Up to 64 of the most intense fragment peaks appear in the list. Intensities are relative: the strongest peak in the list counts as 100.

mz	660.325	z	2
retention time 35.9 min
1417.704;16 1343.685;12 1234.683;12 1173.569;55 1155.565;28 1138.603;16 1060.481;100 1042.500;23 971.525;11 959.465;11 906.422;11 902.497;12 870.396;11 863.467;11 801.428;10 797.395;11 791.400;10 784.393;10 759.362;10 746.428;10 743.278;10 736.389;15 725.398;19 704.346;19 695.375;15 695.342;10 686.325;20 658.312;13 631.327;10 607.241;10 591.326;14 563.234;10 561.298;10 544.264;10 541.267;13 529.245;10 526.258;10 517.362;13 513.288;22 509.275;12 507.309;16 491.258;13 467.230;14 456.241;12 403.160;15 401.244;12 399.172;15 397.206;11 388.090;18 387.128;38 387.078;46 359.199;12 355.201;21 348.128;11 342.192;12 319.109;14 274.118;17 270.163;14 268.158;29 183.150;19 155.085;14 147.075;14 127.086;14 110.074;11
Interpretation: GPLSWYSDPGLAG
Assignment confidence: 0.99
Modified residues: none
Protein: Tumor necrosis factor ligand superfamily member 9 (TNFSF9, P41273)
Protein positions: 105-117
Order taken from the database: G1-P2, P9-G10, A12-G13
Fragment ions: {"127.09": "a(2)+", "147.08": "y(2)+", "155.09": "b(2)+", "268.16": "b(3)+", "355.20": "b(4)+", "513.29": "a(5)+", "529.25": "y(6)+", "541.27": "b(5)+", "686.33": "b(6)-H2O+", "704.35": "b(6)+", "791.40": "b(7)+", "906.42": "b(8)+", "1042.50": "b(10)-H2O+", "1060.48": "b(10)+", "1155.57": "b(11)-H2O+", "1173.57": "b(11)+"}

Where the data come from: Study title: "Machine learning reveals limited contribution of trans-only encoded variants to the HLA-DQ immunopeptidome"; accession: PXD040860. Material from Homo sapiens was analysed. Experimental condition: run type: fraction series; strain: IHW09043; material: HLA-homozygous B lymphoblastoid cells; medium: RPMI with 15% fetal bovine serum and sodium pyruvate; extract: HLA-DQ-bound peptides (SPVL3 antibody affinity eluate); fraction: RP-HPLC fraction 24. Peptides analyzed as is, no protease digest. The instrument used was TripleTOF 5600.